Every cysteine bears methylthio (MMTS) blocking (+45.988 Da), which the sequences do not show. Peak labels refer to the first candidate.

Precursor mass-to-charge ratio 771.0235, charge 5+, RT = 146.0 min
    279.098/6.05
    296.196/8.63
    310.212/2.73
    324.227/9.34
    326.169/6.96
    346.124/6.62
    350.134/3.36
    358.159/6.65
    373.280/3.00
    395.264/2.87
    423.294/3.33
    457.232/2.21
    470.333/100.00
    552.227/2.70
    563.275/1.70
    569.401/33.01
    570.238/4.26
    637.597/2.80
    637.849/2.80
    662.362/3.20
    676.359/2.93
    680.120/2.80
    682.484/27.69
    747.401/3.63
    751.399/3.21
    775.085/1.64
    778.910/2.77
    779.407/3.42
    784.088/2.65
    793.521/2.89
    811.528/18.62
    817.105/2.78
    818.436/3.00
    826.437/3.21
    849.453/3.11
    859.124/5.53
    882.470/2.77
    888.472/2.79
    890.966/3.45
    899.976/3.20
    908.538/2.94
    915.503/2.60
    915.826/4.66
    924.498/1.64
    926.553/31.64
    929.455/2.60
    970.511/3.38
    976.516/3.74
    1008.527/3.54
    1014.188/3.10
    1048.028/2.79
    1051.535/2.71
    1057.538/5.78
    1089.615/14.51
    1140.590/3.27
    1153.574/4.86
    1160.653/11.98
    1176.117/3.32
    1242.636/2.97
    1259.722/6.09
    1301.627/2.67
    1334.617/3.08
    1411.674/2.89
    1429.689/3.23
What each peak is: 373.280 is y3 | 470.333 is y4 | 569.401 is y5 | 682.484 is y6 | 811.528 is y7 | 926.553 is y8 | 1089.615 is y9 | 1160.653 is y10 | 1259.722 is y11 | 899.976 is b15 2+ | 1014.188 is b27 3+ | 793.521 is y7-H2O | 908.538 is y8-H2O | 326.169 is b3-H2O | 570.238 is b5-H2O | 924.498 is b8-H2O | 1153.574 is b10-H2O | 890.966 is b15-H2O 2+ | 1048.028 is b18-NH3 2+ | 1140.590 is b20-NH3 2+ | 279.098 is internal-YD | 296.196 is internal-PVV | 310.212 is internal-LVP | 324.227 is internal-PLI | 346.124 is internal-TED | 350.134 is internal-AYD | 358.159 is internal-EDL | 395.264 is internal-PVVV | 423.294 is internal-LVPL | 457.232 is internal-DELV
Top candidate: ELTEDLKLNDEEIKKPTDGKPVVVAYDELVPLIK
Reliability: 90%
Not ruled out: -
Modifications: none
Elemental formula: C174H288N40O57
Theoretical neutral mass: 3850.0867 Da
Intensity explained: 76%
Bonds covered: 10 of 33
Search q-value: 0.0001
Protein's organism: Saccharomyces cerevisiae
Residues whose order the peaks leave open: E1-K15, P16-V23, L32-K34

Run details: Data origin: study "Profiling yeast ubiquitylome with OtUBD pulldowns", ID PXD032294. The sample originates from Saccharomyces cerevisiae. The proteins underwent trypsin digestion. For these measurements the instrument was Q Exactive.